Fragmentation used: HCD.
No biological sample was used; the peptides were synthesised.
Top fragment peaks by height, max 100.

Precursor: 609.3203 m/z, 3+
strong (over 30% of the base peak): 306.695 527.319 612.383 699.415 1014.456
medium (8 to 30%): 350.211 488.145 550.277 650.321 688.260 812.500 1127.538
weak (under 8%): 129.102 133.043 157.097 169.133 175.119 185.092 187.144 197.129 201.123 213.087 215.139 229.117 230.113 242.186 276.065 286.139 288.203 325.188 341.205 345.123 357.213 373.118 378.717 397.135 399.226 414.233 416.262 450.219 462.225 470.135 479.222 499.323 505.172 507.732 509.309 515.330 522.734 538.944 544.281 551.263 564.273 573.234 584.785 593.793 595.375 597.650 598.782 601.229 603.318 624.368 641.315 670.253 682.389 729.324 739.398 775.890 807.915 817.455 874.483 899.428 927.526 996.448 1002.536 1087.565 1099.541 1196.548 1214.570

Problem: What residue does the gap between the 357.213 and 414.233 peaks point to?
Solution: It works out to 57.020, which fits glycine (G) (residue mass 57.021).

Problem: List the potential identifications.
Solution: KLDGIPDC[+57.0215]DISPVQIR
Posterior probability: 99%
Lower-ranked matches: -

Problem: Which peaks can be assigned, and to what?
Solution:
133.043  Imm-C(cam)
157.097  SP-CO internal
169.133  PV-CO internal
175.119  y1
185.092  SP internal
197.129  PV internal
201.123  IS internal
213.087  PD internal
229.117  LD internal
242.186  b2
276.065  DC[+57.0215] internal
286.139  LDG internal
288.203  y2
306.695  y5++
325.188  PVQ internal
341.205  y6-H2O++
350.211  y6++
357.213  b3
373.118  PDC[+57.0215] internal
399.226  LDGI internal
414.233  b4
416.262  y3
450.219  b8++
488.145  PDC[+57.0215]D internal
499.323  a5
507.732  b9++
509.309  b5-H2O
515.330  y4
527.319  b5
544.281  y9++
564.273  b10++
598.782  b11-H2O++
601.229  PDC[+57.0215]DI internal
603.318  p-H2O+++
612.383  y5
624.368  b6
641.315  y11-H2O++
650.321  y11++
682.389  y6-NH3
688.260  PDC[+57.0215]DIS internal
699.415  y6
739.398  b7
812.500  y7
899.428  b8
927.526  y8
996.448  b9-H2O
1014.456  b9
1087.565  y9
1099.541  a10
1127.538  b10
1214.570  b11

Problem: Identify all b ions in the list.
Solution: b2, b3, b4, b5, b6, b7, b8, b9, b10 and b11.